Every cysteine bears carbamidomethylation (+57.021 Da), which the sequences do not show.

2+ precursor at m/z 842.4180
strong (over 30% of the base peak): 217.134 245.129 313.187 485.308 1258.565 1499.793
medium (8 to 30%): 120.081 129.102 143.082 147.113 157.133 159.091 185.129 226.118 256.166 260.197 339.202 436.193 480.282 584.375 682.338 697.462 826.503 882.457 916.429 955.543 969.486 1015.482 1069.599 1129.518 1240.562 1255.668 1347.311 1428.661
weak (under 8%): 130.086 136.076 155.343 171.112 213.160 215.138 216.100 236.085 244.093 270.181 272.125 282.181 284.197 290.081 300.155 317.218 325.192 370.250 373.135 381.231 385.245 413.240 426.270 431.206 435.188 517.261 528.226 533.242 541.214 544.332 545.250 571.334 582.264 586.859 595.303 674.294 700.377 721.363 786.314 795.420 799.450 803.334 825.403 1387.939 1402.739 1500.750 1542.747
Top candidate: (carb)-VIGIECSSISDYAVK 85%
Chemical formula: C72H118N18O26S
Calculated monoisotopic mass: 1682.8185 Da
Mass error: +1.7 ppm
Explained intensity: 32%
Backbone bonds with an ion: 13 of 14
Neutral mass: 1682.821 Da
Residues whose order the peaks leave open: A13-V14
Fragment annotation: b3 (313.187) | y11 (1258.565) | y6 (682.338) | y10 (1129.518) | y4 (480.282) | y9 (969.486) | y1 (147.113) | b1 (143.082) | b2 (256.166) | y13 (1428.661) | y1-H2O (129.102) | y11-H2O (1240.562) | y8 (882.457) | y3 (317.218) | y1-NH3 (130.086) | b4 (426.270) | y5 (595.303) | y7 (795.420) | internal IGIE (413.240) | internal GIE (300.155) | internal IGI (284.197) | immonium Y (136.076)

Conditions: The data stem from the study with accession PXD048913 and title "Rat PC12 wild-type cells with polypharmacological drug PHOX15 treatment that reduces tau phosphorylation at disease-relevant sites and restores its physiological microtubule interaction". organism=Rattus norvegicus. Proteins were cut into peptides with trypsin. Data acquired on Q Exactive.